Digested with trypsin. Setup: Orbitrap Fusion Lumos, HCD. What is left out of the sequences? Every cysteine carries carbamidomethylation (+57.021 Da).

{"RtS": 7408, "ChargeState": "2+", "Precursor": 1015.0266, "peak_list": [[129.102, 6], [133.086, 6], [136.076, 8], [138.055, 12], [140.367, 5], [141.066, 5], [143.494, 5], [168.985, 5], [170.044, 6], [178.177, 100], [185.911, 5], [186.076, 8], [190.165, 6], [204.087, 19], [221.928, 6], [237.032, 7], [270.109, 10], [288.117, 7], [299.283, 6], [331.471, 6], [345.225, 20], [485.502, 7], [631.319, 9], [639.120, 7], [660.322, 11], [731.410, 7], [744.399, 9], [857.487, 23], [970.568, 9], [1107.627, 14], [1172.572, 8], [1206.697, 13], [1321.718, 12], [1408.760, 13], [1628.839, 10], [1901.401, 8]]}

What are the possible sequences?
ASELGYSDVHLLLGNDGLR (prob. 99%)

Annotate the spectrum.
* 136.076 = imm. Y
* 141.066 = b2-H2O+
* 270.109 = b3-H2O+
* 288.117 = b3+
* 345.225 = y3+
* 631.319 = y6+
* 744.399 = y7+
* 857.487 = y8+
* 970.568 = y9+
* 1107.627 = y10+
* 1172.572 = b11+
* 1206.697 = y11+
* 1321.718 = y12+
* 1408.760 = y13+
* 1628.839 = y15+

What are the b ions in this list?
b3 and b11.

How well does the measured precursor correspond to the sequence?
Theoretical m/z = 1015.0211, thus error = +5.4 ppm.